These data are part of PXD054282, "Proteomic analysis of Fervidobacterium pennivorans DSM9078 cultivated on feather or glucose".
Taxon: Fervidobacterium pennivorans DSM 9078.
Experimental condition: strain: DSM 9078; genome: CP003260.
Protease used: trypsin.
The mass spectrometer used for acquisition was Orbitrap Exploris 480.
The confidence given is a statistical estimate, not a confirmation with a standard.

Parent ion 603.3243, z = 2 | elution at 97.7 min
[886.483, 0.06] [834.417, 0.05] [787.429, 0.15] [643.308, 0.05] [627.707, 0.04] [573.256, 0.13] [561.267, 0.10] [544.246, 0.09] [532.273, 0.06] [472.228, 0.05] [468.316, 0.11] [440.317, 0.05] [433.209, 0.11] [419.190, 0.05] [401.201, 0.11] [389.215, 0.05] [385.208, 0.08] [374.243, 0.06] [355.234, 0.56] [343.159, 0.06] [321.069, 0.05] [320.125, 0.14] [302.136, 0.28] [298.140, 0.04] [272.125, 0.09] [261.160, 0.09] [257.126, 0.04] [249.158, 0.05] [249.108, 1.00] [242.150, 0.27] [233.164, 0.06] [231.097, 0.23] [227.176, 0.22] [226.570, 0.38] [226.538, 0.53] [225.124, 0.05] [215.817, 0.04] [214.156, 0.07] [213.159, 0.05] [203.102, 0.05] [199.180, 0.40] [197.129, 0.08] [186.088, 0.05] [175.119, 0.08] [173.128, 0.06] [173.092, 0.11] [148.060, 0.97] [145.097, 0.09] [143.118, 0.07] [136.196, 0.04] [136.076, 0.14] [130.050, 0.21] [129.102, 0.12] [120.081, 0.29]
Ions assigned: y2 = 249.108, y1 = 148.060, b3 = 355.234, a2 = 199.180, imm F = 120.081, y3-H2O = 302.136, internal-LQ = 242.150, y2-H2O = 231.097, b2 = 227.176, y1-H2O = 130.050, b7 = 787.429, internal-FGD = 320.125, y6-H2O = 573.256, b4 = 468.316, internal-LFGD = 433.209, internal-AT = 173.092, y4-H2O = 401.201, internal-LF = 261.160, internal-AT-CO = 145.097, internal-GDV = 272.125, internal-LQ-CO = 214.156, internal-LF-CO = 233.164, internal-GDVA = 343.159, internal-QLF = 389.215, internal-FGDV = 419.190
Match: ILQLFGDVATE
P(correct): 0.99
PTMs: none
Molecular formula: C55H88N12O18
Intensity explained: 69%
Cleavages seen: 6 of 10
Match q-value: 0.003
From protein: Acyl-CoA hydrolase (Ferpe_0538, H9UAY3)
Position in protein: 35-45
Species: Fervidobacterium pennivorans
Neutral mass: 1204.634 Da
Cleavage: one end was not made by the enzyme
Stretches of unproven order: F5-D7, V8-A9